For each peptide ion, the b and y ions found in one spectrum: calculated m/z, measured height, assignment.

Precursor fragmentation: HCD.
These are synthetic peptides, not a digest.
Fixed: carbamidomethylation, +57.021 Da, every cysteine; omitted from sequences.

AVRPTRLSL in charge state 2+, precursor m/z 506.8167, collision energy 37
132.102   97 <y1>
171.113   195 <b2>
219.134   195 <y2>
327.214   317 <b3>
341.211   292 <b6++>
343.713   49 <y6++>
397.753   49 <b7++>
421.764   49 <y7++>
441.269   171 <b8++>
471.298   49 <y8++>
488.319   24 <y4>
525.314   49 <b5>
589.367   49 <y5>
686.420   999 <y6>

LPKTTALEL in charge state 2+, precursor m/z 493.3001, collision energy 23
132.102   549 <y1>
211.144   40 <b2>
261.145   220 <y2>
339.239   40 <b3>
363.231   130 <b7++>
374.229   50 <y3>
427.753   999 <b8++>
436.758   470 <y8++>
541.334   60 <b5>
612.372   320 <b6>
725.456   999 <b7>
775.456   180 <y7>
854.498   929 <b8>
872.509   400 <y8>

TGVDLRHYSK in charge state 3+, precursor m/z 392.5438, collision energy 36
147.113   759 <y1>
159.076   440 <b2>
199.108   120 <y3++>
234.145   999 <y2>
258.145   40 <b3>
397.208   310 <y3>
402.230   569 <y6++>
459.743   170 <y7++>
509.277   40 <y8++>
534.267   190 <y4>
537.788   160 <y9++>
690.368   270 <y5>
803.452   370 <y6>
918.479   649 <y7>